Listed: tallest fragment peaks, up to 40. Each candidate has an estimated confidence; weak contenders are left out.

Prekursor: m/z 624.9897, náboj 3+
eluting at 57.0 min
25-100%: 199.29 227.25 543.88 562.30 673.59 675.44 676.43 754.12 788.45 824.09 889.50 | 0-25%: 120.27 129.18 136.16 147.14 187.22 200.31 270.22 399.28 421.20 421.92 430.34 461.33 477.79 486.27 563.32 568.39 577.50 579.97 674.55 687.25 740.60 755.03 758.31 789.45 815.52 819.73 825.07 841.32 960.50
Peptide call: IIPGDESSNATLLTNAEK
Estimated probability: 0.90
Molecular formula: C79H133N21O31
Monoisotopic mass: 1871.9476 Da
Matched intensity: 50%
Bonds covered: 8 of 17
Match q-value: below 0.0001
Precursor neutral mass: 1871.947 Da
Matched peaks:
y1	147.14
y4	461.33
y5	562.30
y6	675.44
y7	788.45
y8	889.50
y9	960.50
y16^2	824.09
b2	227.25
y1-18	129.18
a2	199.29
y5 M+1	563.32
y6 M+1	676.43
y7 M+1	789.45

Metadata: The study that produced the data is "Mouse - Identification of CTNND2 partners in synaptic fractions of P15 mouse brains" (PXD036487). Sampled organism(s): Mus musculus. Recorded for this sample: strain: Swiss; material: brain synaptic membrane fraction; time: postnatal day 15. Protein cleavage by trypsin. Precursors were fragmented using HCD; instrument: Orbitrap Fusion. Fragment m/z values are accurate only to about 0.5.